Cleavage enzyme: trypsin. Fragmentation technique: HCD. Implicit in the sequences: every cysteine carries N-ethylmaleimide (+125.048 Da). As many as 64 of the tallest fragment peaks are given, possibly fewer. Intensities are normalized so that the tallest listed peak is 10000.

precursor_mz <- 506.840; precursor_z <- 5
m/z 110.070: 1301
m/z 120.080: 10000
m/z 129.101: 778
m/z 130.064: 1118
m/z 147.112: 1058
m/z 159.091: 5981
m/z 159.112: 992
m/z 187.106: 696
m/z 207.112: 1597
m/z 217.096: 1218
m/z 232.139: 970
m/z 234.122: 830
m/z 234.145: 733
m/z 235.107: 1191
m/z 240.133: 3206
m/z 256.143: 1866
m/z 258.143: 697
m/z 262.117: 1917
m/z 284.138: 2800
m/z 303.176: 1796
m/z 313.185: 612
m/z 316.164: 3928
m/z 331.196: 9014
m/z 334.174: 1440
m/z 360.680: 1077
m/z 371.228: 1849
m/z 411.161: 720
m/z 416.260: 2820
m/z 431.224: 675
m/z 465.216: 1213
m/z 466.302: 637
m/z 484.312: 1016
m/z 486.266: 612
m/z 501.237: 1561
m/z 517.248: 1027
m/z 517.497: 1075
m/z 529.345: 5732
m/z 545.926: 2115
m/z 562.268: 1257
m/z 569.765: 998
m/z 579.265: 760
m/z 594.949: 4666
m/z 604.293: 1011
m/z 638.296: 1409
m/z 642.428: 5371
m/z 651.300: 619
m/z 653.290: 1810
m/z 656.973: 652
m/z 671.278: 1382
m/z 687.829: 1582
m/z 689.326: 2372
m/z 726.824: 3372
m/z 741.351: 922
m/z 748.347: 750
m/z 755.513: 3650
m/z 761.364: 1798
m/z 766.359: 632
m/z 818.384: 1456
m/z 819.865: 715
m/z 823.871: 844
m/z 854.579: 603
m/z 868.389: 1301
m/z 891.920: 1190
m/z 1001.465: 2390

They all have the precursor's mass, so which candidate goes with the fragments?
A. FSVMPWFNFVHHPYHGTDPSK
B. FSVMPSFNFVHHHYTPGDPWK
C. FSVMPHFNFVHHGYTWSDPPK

Answer A: FSVMPWFNFVHHPYHGTDPSK. Matches (b and y ions) = 22 for A, 8 for B and 7 for C.

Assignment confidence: secure
Fragment ions: {"110.070": "immonium H", "120.080": "immonium F", "129.101": "y1-H2O", "147.112": "y1", "159.091": "immonium W", "159.112": "int. SV-CO", "187.106": "int. SV", "207.112": "a2", "217.096": "b2-H2O", "234.122": "int. FN-CO", "234.145": "y2", "235.107": "b2", "256.143": "int. PW-CO", "262.117": "int. FN", "284.138": "int. PW", "313.185": "y3-H2O", "316.164": "b3-H2O", "331.196": "y3", "334.174": "b3", "411.161": "int. HGTD", "465.216": "b4", "501.237": "y9++", "545.926": "y14+++", "562.268": "b5", "569.765": "y10++", "594.949": "y15+++", "604.293": "y6", "638.296": "y11++", "656.973": "y16+++", "671.278": "int. PYHGTD", "687.829": "y12++", "689.326": "y17+++", "741.351": "y7", "748.347": "b6", "761.364": "y13++", "818.384": "y14++", "891.920": "y15++", "1001.465": "y9"}
Probably mixed in: GTVLILLAGR (2+), giving y2 232.139, b3 258.143, y3 303.176, b4 371.228, y4 416.260, b5 484.312, y5 529.345, y6 642.428, y7 755.513, y8 854.579